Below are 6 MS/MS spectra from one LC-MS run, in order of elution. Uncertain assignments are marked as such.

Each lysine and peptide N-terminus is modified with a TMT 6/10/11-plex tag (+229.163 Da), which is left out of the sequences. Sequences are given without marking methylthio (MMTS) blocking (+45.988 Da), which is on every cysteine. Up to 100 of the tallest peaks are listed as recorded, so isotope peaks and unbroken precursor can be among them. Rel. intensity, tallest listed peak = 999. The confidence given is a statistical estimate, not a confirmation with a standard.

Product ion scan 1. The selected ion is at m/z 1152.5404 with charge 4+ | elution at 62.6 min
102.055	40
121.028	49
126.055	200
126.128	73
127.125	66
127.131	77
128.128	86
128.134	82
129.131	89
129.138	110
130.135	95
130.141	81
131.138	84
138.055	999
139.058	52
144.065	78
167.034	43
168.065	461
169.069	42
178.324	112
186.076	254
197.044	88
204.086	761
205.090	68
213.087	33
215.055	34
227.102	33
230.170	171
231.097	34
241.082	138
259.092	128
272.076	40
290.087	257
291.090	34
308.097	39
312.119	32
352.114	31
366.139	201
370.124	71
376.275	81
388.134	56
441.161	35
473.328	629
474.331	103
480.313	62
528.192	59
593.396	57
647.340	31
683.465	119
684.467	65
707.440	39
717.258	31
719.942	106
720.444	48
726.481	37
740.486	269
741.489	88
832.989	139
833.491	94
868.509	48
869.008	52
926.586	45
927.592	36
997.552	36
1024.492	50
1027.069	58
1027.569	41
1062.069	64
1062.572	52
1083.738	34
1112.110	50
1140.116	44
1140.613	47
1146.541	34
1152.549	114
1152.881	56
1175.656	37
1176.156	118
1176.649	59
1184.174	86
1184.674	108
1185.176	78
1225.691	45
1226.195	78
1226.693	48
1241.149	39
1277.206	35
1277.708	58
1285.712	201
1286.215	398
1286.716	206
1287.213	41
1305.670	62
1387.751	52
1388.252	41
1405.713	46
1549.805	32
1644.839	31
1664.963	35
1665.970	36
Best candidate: LHINYNNLTESVGPLPK, glycosylated (about 2239 Da of glycan, composition uncertain), taking the precursor as the M+1 isotope peak 0.90
Explained peaks:
  102.06 E immonium
  126.13 tag reporter
  127.13 tag reporter
  127.13 tag reporter
  128.13 tag reporter
  128.13 tag reporter
  129.13 tag reporter
  129.14 tag reporter
  130.14 tag reporter
  130.14 tag reporter
  131.14 tag reporter
  138.06 HexNAc fragment
  139.06 HexNAc fragment M+1
  144.07 HexNAc fragment
  168.07 HexNAc-2H2O
  169.07 HexNAc-2H2O M+1
  186.08 HexNAc-H2O
  204.09 HexNAc
  205.09 HexNAc M+1
  213.09 internal TE-H2O
  230.17 tag ion
  231.10 internal TE
  366.14 HexHexNAc
  376.28 y1
  473.33 y2
  474.33 y2 M+1
  480.31 b2
  528.19 Hex2HexNAc
  593.40 b3
  683.47 y4
  684.47 y4 M+1
  707.44 b4
  740.49 y5
  741.49 y5 M+1
  926.59 y7
  927.59 y7 M+1
  1184.17 Y0++
  1184.67 Y0++ M+1
  1185.18 Y0++ M+2
  1285.71 Y1++
  1286.22 Y1++ M+1
  1286.72 Y1++ M+2
  1287.21 Y1++ M+3

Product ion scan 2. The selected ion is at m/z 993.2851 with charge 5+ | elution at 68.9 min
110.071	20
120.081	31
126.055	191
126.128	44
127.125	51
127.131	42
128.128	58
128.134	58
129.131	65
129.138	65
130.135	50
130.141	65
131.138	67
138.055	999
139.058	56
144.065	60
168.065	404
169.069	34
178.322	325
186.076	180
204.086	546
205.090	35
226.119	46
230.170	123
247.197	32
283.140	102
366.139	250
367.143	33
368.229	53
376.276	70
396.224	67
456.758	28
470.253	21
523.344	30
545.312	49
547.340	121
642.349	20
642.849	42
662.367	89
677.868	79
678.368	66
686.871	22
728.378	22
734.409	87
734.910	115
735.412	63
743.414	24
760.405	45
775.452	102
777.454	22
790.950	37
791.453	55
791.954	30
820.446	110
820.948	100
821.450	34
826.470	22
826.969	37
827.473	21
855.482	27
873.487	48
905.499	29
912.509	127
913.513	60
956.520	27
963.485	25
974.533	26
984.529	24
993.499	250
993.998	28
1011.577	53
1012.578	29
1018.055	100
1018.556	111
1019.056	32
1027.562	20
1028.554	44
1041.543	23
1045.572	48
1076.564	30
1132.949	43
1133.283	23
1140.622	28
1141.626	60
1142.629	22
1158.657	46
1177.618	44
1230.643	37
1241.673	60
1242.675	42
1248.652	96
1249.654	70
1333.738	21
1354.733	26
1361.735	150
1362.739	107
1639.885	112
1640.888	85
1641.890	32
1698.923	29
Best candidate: no reliable match

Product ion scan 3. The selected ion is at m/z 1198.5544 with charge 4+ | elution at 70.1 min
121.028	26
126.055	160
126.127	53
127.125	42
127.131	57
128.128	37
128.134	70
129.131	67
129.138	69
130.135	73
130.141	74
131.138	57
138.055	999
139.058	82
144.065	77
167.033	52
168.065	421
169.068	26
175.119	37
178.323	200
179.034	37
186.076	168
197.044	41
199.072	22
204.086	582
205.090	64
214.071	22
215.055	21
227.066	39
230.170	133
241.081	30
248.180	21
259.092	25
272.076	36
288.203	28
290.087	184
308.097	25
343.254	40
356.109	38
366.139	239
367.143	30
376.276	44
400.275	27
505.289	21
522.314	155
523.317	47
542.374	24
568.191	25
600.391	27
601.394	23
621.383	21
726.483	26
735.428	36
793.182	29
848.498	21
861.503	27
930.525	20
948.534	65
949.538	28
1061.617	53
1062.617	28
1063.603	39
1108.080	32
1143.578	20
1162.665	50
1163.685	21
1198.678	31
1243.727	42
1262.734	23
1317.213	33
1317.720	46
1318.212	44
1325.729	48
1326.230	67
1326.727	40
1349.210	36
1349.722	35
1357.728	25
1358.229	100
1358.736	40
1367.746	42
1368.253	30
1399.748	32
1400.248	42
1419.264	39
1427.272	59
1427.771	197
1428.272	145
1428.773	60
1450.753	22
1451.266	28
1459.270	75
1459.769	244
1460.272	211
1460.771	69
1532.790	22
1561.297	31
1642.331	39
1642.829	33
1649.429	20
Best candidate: LGLSFNSITVM(ox)EN(HexNAc4Hex4NeuGc2)GSLANVPHLR isolated at M+2 0.90
Explained peaks:
  126.13 tag reporter
  127.13 tag reporter
  127.13 tag reporter
  128.13 tag reporter
  128.13 tag reporter
  129.13 tag reporter
  129.14 tag reporter
  130.14 tag reporter
  130.14 tag reporter
  131.14 tag reporter
  138.06 HexNAc fragment
  139.06 HexNAc fragment M+1
  144.07 HexNAc fragment
  168.07 HexNAc-2H2O
  169.07 HexNAc-2H2O M+1
  175.12 y1
  186.08 HexNAc-H2O
  204.09 HexNAc
  205.09 HexNAc M+1
  230.17 tag ion
  288.20 y2
  290.09 NeuGc-H2O
  308.10 NeuGc
  343.25 b1
  366.14 HexHexNAc
  367.14 HexHexNAc M+1
  400.28 b2
  505.29 y4-NH3
  522.31 y4
  523.32 y4 M+1
  600.39 b4
  601.39 b4 M+1
  621.38 y5
  735.43 y6
  861.50 b6
  930.53 b7-H2O
  948.53 b7
  949.54 b7 M+1
  1061.62 b8
  1062.62 b8 M+1
  1063.60 y10
  1162.67 b9
  1243.73 b10-H2O
  1357.73 Y0++
  1358.23 Y0++ M+1
  1358.74 Y0++ M+2
  1459.27 Y1++
  1459.77 Y1++ M+1
  1460.27 Y1++ M+2
  1460.77 Y1++ M+3

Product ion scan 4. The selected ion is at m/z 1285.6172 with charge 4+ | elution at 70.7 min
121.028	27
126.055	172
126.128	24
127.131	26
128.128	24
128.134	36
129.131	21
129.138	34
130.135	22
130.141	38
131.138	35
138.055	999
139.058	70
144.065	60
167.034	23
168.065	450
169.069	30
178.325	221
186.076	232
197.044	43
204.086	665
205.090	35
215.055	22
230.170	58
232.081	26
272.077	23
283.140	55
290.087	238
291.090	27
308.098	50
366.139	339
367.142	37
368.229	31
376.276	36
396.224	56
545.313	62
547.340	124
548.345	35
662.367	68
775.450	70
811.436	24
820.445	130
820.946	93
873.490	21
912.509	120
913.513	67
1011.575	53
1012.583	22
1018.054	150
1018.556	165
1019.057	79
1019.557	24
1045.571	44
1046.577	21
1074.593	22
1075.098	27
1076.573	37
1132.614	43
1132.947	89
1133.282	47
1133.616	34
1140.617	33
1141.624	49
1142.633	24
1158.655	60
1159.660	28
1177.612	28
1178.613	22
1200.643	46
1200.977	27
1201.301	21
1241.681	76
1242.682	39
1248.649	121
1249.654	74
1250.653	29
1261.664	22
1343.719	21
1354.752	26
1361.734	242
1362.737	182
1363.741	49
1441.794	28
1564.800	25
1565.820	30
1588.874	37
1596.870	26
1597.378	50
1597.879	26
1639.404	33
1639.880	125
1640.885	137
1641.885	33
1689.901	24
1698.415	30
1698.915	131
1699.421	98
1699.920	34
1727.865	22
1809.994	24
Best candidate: ISDTNITAIPQGLPTSLTEVHLDGNK carrying about 1947 Da of N-glycan of unsettled composition 0.90
Explained peaks:
  126.13 tag reporter
  127.13 tag reporter
  128.13 tag reporter
  128.13 tag reporter
  129.13 tag reporter
  129.14 tag reporter
  130.14 tag reporter
  130.14 tag reporter
  131.14 tag reporter
  138.06 HexNAc fragment
  139.06 HexNAc fragment M+1
  144.07 HexNAc fragment
  168.07 HexNAc-2H2O
  169.07 HexNAc-2H2O M+1
  186.08 HexNAc-H2O
  204.09 HexNAc
  205.09 HexNAc M+1
  230.17 tag ion
  283.14 internal PQG
  366.14 HexHexNAc
  367.14 HexHexNAc M+1
  376.28 y1
  396.22 internal IPQG
  545.31 b3
  547.34 y3
  548.35 y3 M+1
  662.37 y4
  775.45 y5
  811.44 y13-H2O++
  820.45 y13++
  820.95 y13++ M+1
  873.49 b6
  912.51 y6
  913.51 y6 M+1
  1011.58 y7
  1012.58 y7 M+1
  1018.05 y17++
  1018.56 y17++ M+1
  1019.06 y17++ M+2
  1019.56 y17++ M+3
  1045.57 b8
  1046.58 b8 M+1
  1074.59 y18++
  1075.10 y18++ M+1
  1132.61 Y1+++
  1132.95 Y1+++ M+1
  1133.28 Y1+++ M+2
  1133.62 Y1+++ M+3
  1140.62 y8
  1141.62 b9-NH3
  1142.63 b9-NH3 M+1
  1158.66 b9
  1159.66 b9 M+1
  1200.64 b21-H2O++
  1343.72 b24-NH3++
  1354.75 y10
  1441.79 y11
  1596.87 Y0++
  1597.38 Y0++ M+1
  1597.88 Y0++ M+2
  1639.88 y13
  1640.89 y13 M+1
  1641.89 y13 M+2
  1698.42 Y1++
  1809.99 y15

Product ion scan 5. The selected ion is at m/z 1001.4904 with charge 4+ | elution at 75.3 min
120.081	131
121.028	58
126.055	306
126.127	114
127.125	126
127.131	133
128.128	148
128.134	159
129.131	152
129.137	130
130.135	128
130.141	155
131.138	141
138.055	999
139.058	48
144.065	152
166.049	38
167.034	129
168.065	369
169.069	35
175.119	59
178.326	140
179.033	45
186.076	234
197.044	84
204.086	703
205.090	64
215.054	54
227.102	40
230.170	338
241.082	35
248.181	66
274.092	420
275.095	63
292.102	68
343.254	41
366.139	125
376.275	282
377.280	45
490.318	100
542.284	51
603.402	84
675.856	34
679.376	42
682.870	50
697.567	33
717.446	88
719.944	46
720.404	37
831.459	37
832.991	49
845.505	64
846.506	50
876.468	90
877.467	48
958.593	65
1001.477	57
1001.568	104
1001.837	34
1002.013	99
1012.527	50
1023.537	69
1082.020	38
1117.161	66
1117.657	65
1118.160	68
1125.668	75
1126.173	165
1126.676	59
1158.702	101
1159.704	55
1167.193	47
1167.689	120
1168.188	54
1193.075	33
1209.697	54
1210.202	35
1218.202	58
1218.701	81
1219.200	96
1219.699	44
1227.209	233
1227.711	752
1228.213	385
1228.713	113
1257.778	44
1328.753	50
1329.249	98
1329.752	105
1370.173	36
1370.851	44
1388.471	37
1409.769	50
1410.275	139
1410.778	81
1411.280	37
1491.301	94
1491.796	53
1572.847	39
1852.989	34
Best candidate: IN(HexNAc4Hex4NeuAc1)NTHALVSLLQNLNK isolated at M+1 0.90
Explained peaks:
  126.13 tag reporter
  127.13 tag reporter
  127.13 tag reporter
  128.13 tag reporter
  128.13 tag reporter
  129.13 tag reporter
  129.14 tag reporter
  130.14 tag reporter
  130.14 tag reporter
  131.14 tag reporter
  138.06 HexNAc fragment
  139.06 HexNAc fragment M+1
  144.07 HexNAc fragment
  168.07 HexNAc-2H2O
  169.07 HexNAc-2H2O M+1
  186.08 HexNAc-H2O
  204.09 HexNAc
  205.09 HexNAc M+1
  230.17 tag ion
  274.09 NeuAc-H2O
  275.10 NeuAc-H2O M+1
  292.10 NeuAc
  343.25 b1
  366.14 HexHexNAc
  376.28 y1
  377.28 y1 M+1
  490.32 y2
  603.40 y3
  717.45 y4
  845.51 y5
  846.51 y5 M+1
  958.59 y6
  1125.67 Y0++
  1126.17 Y0++ M+1
  1126.68 Y0++ M+2
  1158.70 y8
  1159.70 y8 M+1
  1227.21 Y1++
  1227.71 Y1++ M+1
  1228.21 Y1++ M+2
  1228.71 Y1++ M+3
  1257.78 y9
  1328.75 Y2++
  1329.25 Y2++ M+1
  1329.75 Y2++ M+2
  1370.85 y10
  1409.77 Y3++
  1410.28 Y3++ M+1
  1410.78 Y3++ M+2
  1411.28 Y3++ M+3

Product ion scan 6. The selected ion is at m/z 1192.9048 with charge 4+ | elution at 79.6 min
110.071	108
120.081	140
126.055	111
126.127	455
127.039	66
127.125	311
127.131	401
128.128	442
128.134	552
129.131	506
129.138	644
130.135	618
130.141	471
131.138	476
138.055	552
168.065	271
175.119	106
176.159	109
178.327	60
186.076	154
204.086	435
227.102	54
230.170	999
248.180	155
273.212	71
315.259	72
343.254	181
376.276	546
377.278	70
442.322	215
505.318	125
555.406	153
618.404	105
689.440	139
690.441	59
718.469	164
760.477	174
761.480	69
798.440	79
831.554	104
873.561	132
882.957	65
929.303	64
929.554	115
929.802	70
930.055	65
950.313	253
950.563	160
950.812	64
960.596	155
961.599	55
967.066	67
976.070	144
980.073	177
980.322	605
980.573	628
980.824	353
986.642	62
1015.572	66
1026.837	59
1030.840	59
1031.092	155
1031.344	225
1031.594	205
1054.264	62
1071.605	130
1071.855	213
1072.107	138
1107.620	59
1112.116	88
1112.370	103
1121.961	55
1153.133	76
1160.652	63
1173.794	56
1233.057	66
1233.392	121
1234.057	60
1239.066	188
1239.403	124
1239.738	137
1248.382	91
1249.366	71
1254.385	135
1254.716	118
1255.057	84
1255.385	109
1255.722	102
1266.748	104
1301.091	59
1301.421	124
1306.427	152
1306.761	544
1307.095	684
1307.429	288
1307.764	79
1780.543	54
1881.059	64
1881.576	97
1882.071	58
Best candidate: LVLYLEHNLEKNSTKEEILAALEK, glycosylated (about 1054 Da of glycan, composition uncertain) 0.90
Explained peaks:
  110.07 H immonium
  126.13 tag reporter
  127.13 tag reporter
  127.13 tag reporter
  128.13 tag reporter
  128.13 tag reporter
  129.13 tag reporter
  129.14 tag reporter
  130.14 tag reporter
  130.14 tag reporter
  131.14 tag reporter
  138.06 HexNAc fragment
  168.07 HexNAc-2H2O
  186.08 HexNAc-H2O
  204.09 HexNAc
  230.17 tag ion
  315.26 a1
  343.25 b1
  376.28 y1
  377.28 y1 M+1
  442.32 b2
  505.32 y2
  555.41 b3
  618.40 y3
  689.44 y4
  690.44 y4 M+1
  718.47 b4
  760.48 y5
  761.48 y5 M+1
  831.55 b5
  873.56 y6
  929.30 Y0++++
  929.55 Y0++++ M+1
  929.80 Y0++++ M+2
  930.06 Y0++++ M+3
  960.60 b6
  961.60 b6 M+1
  980.07 Y1++++
  980.32 Y1++++ M+1
  980.57 Y1++++ M+2
  980.82 Y1++++ M+3
  986.64 y7
  1030.84 Y2++++
  1031.09 Y2++++ M+1
  1031.34 Y2++++ M+2
  1031.59 Y2++++ M+3
  1306.43 Y1+++
  1306.76 b9-H2O
  1307.76 b9-H2O M+1

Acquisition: Sample organism: Mus musculus. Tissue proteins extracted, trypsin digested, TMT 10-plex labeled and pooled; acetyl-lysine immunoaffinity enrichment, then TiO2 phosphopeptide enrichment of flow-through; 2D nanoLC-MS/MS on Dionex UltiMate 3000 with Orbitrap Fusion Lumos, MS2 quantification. Conditions of this sample: strain: C57BL/6J; material: quadriceps muscle; extract: TiO2 phosphopeptide enrichment (acetyl-lysine flow-through); sex: female; mixed groups: young, aged, aged + Corylin, pooled reference. Protease for the digest: trypsin. Data acquired on Orbitrap Fusion Lumos.